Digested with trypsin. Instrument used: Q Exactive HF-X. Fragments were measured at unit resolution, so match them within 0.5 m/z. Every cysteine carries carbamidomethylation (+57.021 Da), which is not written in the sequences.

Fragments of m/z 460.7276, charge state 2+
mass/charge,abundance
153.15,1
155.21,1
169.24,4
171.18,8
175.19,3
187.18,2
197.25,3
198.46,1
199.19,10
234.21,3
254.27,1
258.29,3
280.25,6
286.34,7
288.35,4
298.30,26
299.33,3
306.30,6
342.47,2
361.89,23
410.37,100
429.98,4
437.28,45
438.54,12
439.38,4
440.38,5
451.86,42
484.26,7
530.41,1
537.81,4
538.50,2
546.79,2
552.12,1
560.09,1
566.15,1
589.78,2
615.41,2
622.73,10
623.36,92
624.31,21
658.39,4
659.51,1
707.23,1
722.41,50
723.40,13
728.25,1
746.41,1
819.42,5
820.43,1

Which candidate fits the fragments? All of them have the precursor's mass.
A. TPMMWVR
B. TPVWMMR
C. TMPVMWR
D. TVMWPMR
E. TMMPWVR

B. In terms of matched b and y ions, the counts are 7 for A, 13 for B, 5 for C, 7 for D and 4 for E.

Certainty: secure, 99%
Fragment matches: 171.18 (a2) | 175.19 (y1) | 199.19 (b2) | 280.25 (b3-H2O) | 288.35 (y2-H2O) | 298.30 (b3) | 306.30 (y2) | 361.89 (y5^2+) | 410.37 (y6^2+) | 437.28 (y3) | 451.86 (precursor-H2O^2+) | 484.26 (b4) | 615.41 (b5) | 623.36 (y4) | 624.31 (y4 iso1) | 722.41 (y5) | 723.40 (y5 iso1) | 746.41 (b6) | 819.42 (y6) | 820.43 (y6 iso1)